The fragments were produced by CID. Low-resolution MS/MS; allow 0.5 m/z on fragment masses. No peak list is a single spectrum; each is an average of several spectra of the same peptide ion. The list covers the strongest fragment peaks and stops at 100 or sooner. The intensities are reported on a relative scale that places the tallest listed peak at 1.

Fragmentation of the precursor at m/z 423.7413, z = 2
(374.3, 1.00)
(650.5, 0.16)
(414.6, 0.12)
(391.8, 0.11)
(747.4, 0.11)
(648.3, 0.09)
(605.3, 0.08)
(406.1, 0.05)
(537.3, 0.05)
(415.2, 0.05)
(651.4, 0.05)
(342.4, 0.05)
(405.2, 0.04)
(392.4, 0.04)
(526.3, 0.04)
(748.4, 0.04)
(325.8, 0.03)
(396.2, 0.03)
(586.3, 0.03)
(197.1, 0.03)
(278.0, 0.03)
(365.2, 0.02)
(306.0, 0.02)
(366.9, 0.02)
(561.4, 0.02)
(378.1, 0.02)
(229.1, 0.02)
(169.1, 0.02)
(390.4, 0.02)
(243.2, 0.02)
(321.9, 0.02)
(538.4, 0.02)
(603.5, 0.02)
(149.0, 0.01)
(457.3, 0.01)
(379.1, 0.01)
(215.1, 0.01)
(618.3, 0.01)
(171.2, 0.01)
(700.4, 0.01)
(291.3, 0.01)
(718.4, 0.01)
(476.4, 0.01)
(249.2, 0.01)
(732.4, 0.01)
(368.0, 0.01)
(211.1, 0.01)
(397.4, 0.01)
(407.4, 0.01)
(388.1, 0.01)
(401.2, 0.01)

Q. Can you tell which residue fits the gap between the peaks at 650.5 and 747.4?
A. The two peaks differ by 96.9; this matches proline (P), residue mass 97.1.

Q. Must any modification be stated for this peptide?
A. Yes, the peptide has oxidation on M4.

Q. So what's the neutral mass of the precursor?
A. The neutral mass is 845.468 Da, from (m/z − 1.00728) × 2.

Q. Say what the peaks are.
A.
y5	537.3
y6	650.5
y6++	325.8
y7	747.4
y7++	374.3
b2	197.1
precursor-H2O++	414.6
y6 13C	651.4
y7 13C	748.4

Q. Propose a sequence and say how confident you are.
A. VPLM[+15.9949]VSGK
Reliability: 99%

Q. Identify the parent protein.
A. DNA-directed RNA polymerase I subunit rpa1 (rpa1, P15398), residues 970 to 977.

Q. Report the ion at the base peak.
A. The signal at m/z 374.3 corresponds to y7++, namely the last 7 residues (PLMVSGK), charge 2+.

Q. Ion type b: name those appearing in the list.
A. b2.